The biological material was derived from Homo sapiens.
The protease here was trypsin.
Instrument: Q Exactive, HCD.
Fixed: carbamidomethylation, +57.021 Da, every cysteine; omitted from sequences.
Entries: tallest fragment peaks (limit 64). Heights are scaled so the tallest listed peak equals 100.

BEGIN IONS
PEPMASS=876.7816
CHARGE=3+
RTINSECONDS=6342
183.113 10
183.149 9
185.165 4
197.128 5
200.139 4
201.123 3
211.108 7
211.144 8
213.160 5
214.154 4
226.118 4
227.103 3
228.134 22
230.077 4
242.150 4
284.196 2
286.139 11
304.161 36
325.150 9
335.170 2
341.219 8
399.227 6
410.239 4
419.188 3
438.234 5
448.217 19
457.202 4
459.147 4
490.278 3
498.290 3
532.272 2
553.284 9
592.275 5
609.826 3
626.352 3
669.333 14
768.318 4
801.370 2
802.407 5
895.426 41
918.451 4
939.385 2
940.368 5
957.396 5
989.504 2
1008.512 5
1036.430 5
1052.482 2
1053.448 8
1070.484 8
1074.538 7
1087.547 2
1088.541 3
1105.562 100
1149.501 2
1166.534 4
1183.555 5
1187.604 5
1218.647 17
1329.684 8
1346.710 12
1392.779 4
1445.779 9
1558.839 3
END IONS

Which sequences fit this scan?
- LNNDDNVDGLLVQLPLPEHIDER (firm)

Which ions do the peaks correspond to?
183.149 = int LP-CO, 185.165 = int LV-CO, 200.139 = a2, 211.108 = b2-NH3, 211.144 = int LP, 213.160 = int LV, 214.154 = int QL-CO, 227.103 = int PE, 228.134 = b2, 230.077 = int ND, 242.150 = int QL, 284.196 = int GLL, 286.139 = int DGL, 304.161 = y2, 325.150 = b3-NH3, 335.170 = y5 2+, 341.219 = int LVQ, 419.188 = y3, 448.217 = y7 2+, 457.202 = b4, 459.147 = int NNDD, 532.272 = y4, 553.284 = y9 2+, 592.275 = int PEHID, 609.826 = y10 2+, 669.333 = y5, 768.318 = b7-NH3, 895.426 = y7, 939.385 = b9-H2O, 940.368 = b9-NH3, 957.396 = b9, 1008.512 = y8, 1053.448 = b10-NH3, 1070.484 = b10, 1087.547 = y9-H2O, 1088.541 = y9-NH3, 1105.562 = y9, 1166.534 = b11-NH3, 1183.555 = b11, 1218.647 = y10, 1329.684 = y11-NH3, 1346.710 = y11, 1445.779 = y12